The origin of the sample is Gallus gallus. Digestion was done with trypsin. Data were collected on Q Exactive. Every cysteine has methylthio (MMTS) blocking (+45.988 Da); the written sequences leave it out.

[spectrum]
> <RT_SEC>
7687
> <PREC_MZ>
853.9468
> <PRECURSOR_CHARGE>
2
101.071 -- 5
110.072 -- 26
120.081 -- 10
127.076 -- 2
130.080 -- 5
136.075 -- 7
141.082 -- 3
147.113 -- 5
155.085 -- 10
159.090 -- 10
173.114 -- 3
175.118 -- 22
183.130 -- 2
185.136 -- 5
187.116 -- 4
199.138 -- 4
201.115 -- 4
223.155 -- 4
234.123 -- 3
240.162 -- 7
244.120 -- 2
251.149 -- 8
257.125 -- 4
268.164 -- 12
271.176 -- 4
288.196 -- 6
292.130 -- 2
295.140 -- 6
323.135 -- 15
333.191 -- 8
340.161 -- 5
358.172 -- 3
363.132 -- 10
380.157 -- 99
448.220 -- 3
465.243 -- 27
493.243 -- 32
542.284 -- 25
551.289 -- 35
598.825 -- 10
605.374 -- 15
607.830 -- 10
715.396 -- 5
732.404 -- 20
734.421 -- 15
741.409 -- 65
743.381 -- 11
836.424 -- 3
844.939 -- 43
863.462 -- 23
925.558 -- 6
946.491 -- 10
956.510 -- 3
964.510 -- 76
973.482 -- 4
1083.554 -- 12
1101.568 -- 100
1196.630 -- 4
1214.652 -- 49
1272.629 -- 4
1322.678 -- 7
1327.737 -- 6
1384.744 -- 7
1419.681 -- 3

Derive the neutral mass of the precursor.
By the relation M = (m/z − 1.00728) × 2, M is 1705.879 Da.

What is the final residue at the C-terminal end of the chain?
It is arginine (R).

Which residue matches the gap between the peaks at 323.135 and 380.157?
The step is 57.022; glycine (G) has residue mass 57.021 and matches it.

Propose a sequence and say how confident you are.
[Gln->pyro-Glu]-QNPGLLHTEELGFLR
Match probability: 99%

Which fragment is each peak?
101.071  imm Q
110.072  imm H
120.081  imm F
175.118  y1
223.155  LH-CO internal
251.149  LH internal
268.164  PGL internal
271.176  y2-NH3
295.140  a3
323.135  b3
363.132  b4-NH3
380.157  b4
465.243  a5
493.243  b5
542.284  y9-H2O^2+
551.289  y9^2+
598.825  y10-H2O^2+
605.374  y5
607.830  y10^2+
732.404  y13-H2O^2+
734.421  y6
741.409  y13^2+
743.381  b7
844.939  p-H2O^2+
863.462  y7
946.491  y8-H2O
964.510  y8
973.482  b9
1083.554  y9-H2O
1101.568  y9
1196.630  y10-H2O
1214.652  y10
1272.629  b12
1327.737  y11
1384.744  y12
1419.681  b13

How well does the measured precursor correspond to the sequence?
theoretical_mz=853.9467; error=+0.2 ppm.

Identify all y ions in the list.
y1, y5, y6, y7, y8, y9, y10, y11, y12 and y13.

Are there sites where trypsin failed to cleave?
No.

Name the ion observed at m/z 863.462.
The signal at m/z 863.462 corresponds to y7, namely the last 7 residues (EELGFLR), charge 1+.